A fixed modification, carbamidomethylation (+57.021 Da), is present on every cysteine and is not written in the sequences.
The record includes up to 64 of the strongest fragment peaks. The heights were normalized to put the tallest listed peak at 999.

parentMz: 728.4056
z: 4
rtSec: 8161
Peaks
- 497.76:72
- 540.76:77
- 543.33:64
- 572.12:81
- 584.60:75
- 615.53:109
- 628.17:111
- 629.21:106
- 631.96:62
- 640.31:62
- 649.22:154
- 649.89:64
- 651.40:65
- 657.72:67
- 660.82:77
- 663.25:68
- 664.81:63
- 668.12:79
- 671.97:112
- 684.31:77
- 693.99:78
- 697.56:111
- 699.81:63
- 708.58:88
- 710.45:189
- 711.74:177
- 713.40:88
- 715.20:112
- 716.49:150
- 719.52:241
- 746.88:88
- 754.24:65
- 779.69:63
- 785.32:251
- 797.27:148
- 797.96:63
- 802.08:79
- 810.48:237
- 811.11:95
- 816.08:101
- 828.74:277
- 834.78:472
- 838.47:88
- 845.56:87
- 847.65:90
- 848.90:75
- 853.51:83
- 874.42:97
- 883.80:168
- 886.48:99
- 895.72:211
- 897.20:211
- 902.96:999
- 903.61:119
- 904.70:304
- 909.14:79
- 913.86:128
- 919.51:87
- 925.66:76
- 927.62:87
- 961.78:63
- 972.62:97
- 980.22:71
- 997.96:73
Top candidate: no peptide assigned
Measured neutral mass: 2909.593 Da

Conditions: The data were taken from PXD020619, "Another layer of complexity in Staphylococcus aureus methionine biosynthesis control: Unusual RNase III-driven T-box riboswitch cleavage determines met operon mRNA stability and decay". Material from Staphylococcus aureus subsp. aureus str. Newman was analysed. Cleaved with trypsin. Fragmentation = CID. MS2 resolution: low (0.5 m/z tolerance).